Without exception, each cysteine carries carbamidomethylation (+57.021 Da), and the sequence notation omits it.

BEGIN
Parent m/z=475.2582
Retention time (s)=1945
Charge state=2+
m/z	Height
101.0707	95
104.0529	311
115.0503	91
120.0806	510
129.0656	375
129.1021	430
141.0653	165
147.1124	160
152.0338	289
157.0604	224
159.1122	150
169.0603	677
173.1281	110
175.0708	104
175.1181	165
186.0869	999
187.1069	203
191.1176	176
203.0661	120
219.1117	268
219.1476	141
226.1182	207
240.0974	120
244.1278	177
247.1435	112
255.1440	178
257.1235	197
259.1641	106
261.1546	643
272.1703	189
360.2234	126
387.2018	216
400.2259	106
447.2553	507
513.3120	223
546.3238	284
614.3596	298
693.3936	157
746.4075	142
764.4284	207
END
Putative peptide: GQAFVSVNK (99%)
Modified residues: none
Chemical formula: C42H68N12O13
Calculated monoisotopic mass: 948.5029 Da
Precursor mass error: -1.1 ppm
Explained intensity: 64%
Bonds covered: 7 of 8
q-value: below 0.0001
Neutral mass: 948.502 Da
Order not fixed by the main ion series: G1-Q2
Labelled peaks: {"101.0707": "immonium Q", "120.0806": "immonium F", "129.1021": "y1-H2O", "147.1124": "y1", "159.1122": "int(VS-CO)", "169.0603": "b2-NH3", "186.0869": "b2", "187.1069": "int(VS)", "191.1176": "int(AF-CO)", "219.1117": "int(AF)", "219.1476": "int(FV-CO)", "240.0974": "b3-NH3", "244.1278": "y2-NH3", "247.1435": "int(FV)", "257.1235": "b3", "261.1546": "y2", "360.2234": "y3", "447.2553": "y4", "546.3238": "y5", "693.3936": "y6", "764.4284": "y7"}

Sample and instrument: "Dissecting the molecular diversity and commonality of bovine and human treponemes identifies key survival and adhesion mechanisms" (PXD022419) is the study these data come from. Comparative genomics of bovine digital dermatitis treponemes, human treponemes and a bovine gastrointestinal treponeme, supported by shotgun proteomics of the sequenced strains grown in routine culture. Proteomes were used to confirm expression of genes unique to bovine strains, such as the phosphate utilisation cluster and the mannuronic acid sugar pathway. Sample conditions: material: cell pellet. Digestion of the proteins employed trypsin. Analysis was carried out on Q Exactive.